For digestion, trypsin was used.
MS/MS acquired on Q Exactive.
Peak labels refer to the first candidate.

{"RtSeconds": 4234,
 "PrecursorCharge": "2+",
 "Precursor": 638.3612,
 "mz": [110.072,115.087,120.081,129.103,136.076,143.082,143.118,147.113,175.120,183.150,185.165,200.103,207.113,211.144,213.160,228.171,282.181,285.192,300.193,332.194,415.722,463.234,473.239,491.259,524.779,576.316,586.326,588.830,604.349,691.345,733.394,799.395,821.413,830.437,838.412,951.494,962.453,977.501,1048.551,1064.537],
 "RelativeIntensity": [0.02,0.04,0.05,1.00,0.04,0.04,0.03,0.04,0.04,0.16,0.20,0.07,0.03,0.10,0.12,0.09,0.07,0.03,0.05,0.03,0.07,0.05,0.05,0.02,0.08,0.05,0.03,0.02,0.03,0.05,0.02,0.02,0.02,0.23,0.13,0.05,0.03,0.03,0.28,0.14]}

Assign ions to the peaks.
y1+ 147.113
y3+ 332.194
y4+ 463.234
y5+ 576.316
y6+ 691.345
y7+ 838.412
y8+ 951.494
y9+ 1048.551
y9++ 524.779
y10++ 588.830
b2+ 228.171
y1-H2O+ 129.103
b2-NH3+ 211.144
int PLFD 473.239
int PLFDI 586.326
F immonium 120.081

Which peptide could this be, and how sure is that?
  VKPLFDIMGQK (confidence 99%)

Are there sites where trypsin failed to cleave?
Missed sites: 0.

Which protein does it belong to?
3-hydroxyisobutyrate dehydrogenase (Pden_4482, A1BAK2), residues 138 to 148.

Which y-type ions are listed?
y1, y3, y4, y5, y6, y7, y8, y9 and y10.